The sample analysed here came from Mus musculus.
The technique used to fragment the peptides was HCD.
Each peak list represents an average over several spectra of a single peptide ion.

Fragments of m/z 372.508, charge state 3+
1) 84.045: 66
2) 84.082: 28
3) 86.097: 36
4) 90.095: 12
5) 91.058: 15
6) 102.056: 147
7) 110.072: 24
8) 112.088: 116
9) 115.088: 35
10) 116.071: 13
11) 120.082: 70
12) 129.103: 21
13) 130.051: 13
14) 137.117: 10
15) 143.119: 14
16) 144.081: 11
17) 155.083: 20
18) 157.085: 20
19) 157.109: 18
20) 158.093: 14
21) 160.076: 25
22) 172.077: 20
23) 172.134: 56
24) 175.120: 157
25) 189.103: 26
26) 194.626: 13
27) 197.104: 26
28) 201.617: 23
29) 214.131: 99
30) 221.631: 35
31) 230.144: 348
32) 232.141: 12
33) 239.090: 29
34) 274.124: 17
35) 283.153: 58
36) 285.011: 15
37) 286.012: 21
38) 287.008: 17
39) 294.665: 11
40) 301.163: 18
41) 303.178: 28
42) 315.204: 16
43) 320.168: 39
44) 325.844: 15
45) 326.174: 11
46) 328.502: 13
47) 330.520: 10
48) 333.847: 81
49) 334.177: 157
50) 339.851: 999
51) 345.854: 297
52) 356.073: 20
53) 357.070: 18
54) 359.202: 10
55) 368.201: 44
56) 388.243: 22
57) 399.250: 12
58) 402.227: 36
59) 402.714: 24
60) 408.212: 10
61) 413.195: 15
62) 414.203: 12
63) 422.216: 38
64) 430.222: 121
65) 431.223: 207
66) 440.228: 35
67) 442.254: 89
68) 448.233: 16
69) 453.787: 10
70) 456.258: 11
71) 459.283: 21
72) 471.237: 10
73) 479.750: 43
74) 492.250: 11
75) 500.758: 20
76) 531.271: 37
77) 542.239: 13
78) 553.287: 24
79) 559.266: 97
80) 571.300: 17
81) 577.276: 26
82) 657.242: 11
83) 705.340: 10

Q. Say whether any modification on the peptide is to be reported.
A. Yes, it carries phosphorylation on S3.

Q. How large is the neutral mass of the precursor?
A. Neutral mass: 1114.502 Da; formula: (m/z − 1.00728) × 3.

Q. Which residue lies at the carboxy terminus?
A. R, that is, arginine.

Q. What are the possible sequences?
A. RGS[Phospho]FEAGRR [confident, 99%]

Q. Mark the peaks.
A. immonium E-H2O at 84.05 | immonium E at 102.06 | immonium R-NH3 at 112.09 | immonium F at 120.08 | y1-H2O at 157.11 | y1-NH3 at 158.09 | y1 at 175.12 | y3++ at 194.63 | b2-NH3 at 197.10 | b2 at 214.13 | y4-NH3++ at 221.63 | y4++ at 230.14 | b3-H3PO4 at 283.15 | y5++ at 294.67 | parent-H3PO4+++ at 339.85 | y6++ at 368.20 | y3 at 388.24 | y7-H3PO4++ at 402.71 | b8-H3PO4++ at 422.22 | b4-H3PO4 at 430.22 | y8-H3PO4++ at 431.22 | y4-NH3 at 442.25 | y4 at 459.28 | b5-H3PO4 at 559.27 | y5-NH3 at 571.30 | b5 at 657.24